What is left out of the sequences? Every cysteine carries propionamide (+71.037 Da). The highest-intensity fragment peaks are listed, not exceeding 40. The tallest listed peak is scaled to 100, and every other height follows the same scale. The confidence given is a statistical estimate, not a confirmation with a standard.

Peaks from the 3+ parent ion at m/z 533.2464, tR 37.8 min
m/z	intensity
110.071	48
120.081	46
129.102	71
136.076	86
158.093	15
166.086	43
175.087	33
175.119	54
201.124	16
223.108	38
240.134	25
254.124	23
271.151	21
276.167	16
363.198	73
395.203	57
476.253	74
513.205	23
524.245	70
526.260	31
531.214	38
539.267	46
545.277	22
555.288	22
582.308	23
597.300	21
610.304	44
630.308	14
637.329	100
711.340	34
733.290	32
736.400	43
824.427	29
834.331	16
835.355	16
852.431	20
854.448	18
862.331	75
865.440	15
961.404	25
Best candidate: RDDGSW(ox)EVIEGYR - 0.75
Annotation: 637.329 (y5); 136.076 (imm. Y); 862.331 (b7); 524.245 (y4); 395.203 (y3); 175.119 (y1); 736.400 (y6); 531.214 (b5); 733.290 (b6); 961.404 (b8); 254.124 (b2-H2O); 513.205 (b5-H2O); 834.331 (a7); 158.093 (y1-NH3); 865.440 (y7)

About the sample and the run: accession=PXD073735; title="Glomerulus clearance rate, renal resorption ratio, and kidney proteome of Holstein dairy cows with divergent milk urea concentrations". The sample is from Bos taurus. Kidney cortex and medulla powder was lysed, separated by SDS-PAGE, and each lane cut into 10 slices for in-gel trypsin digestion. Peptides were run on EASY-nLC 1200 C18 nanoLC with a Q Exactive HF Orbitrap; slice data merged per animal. Sample details: strain: German Holstein; material: kidney cortex and medulla; medium: total mixed ration, 15% crude protein. Proteins were proteolysed with trypsin. Mass spectrometer used: Q Exactive HF.